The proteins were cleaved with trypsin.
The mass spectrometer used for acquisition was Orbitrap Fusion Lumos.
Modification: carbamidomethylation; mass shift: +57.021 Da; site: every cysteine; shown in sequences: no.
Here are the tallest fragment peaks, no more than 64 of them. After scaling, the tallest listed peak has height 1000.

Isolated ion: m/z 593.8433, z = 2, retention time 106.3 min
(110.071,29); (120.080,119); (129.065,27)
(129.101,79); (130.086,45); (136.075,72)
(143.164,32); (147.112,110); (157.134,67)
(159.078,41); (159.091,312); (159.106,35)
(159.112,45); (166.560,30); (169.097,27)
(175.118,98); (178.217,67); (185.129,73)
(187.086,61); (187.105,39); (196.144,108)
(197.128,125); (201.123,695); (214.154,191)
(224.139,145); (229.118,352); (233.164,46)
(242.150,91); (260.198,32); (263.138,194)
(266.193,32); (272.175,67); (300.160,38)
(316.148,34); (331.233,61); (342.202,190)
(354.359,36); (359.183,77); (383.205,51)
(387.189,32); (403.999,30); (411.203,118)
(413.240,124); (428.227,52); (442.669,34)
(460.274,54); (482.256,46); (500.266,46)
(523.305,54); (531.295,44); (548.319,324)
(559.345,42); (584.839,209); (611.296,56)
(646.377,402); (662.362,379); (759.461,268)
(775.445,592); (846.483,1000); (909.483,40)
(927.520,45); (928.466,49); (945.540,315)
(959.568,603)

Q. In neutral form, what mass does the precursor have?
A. Computed: 1185.672 Da. Method: (m/z − 1.00728) × 2.

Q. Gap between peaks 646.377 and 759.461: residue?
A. Gap 113.084: leucine or isoleucine (L/I), residue mass 113.084.

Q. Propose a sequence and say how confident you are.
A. {"QLWLSVEALK": "firm"}

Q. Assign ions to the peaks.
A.
* 129.101 = y1-H2O+
* 130.086 = y1-NH3+
* 147.112 = y1+
* 159.091 = imm. W
* 214.154 = a2+
* 224.139 = b2-H2O+
* 242.150 = b2+
* 260.198 = y2+
* 316.148 = internal-SVE
* 331.233 = y3+
* 387.189 = internal-SVEA
* 411.203 = b3-NH3+
* 413.240 = internal-VEAL
* 428.227 = b3+
* 460.274 = y4+
* 523.305 = b4-H2O+
* 559.345 = y5+
* 584.839 = p-H2O++
* 646.377 = y6+
* 759.461 = y7+
* 909.483 = b8-H2O+
* 927.520 = y8-H2O+
* 945.540 = y8+

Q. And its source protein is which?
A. MICOS complex subunit MIC60 (IMMT, Q16891), residues 568 to 577.

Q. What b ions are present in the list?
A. b2 and b3.